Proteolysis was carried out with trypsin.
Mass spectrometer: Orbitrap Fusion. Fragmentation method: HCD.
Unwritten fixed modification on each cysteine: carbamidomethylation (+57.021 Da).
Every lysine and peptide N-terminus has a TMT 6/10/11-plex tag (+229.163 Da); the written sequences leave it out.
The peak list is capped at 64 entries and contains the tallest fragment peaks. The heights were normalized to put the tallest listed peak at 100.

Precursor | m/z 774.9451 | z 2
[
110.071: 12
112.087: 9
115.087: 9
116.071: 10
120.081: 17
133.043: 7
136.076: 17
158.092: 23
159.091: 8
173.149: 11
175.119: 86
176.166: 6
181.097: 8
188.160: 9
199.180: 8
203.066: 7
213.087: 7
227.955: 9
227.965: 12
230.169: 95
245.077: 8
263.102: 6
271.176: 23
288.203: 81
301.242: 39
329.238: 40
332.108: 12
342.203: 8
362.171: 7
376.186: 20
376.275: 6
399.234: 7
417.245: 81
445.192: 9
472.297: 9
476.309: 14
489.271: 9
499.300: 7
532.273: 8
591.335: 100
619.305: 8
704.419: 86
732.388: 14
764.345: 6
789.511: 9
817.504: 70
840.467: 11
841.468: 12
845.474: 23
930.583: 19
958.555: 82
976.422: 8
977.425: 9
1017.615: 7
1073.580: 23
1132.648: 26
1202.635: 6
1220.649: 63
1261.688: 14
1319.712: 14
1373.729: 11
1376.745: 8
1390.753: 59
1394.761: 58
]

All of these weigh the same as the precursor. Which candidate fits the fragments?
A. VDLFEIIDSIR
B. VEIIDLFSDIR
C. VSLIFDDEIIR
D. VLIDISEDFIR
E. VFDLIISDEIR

E

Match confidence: 99%
Ion assignments: 175.119 y1 | 288.203 y2 | 417.245 y3 | 532.273 y4 | 619.305 y5 | 732.388 y6 | 845.474 y7 | 958.555 y8 | 1073.580 y9 | 1220.649 y10 | 329.238 b1 | 476.309 b2 | 591.335 b3 | 704.419 b4 | 817.504 b5 | 930.583 b6 | 1017.615 b7 | 1132.648 b8 | 1261.688 b9 | 158.092 y1-17 | 271.176 y2-17 | 399.234 y3-18 | 1202.635 y10-18 | 301.242 a1 | 789.511 a5 | 203.066 int SD | 245.077 int DE | 263.102 int FD | 332.108 int SDE | 342.203 int DLI | 376.186 int FDL | 445.192 int ISDE | 489.271 int FDLI | 112.087 imm. R-17 | 120.081 imm. F | 230.169 cleaved tag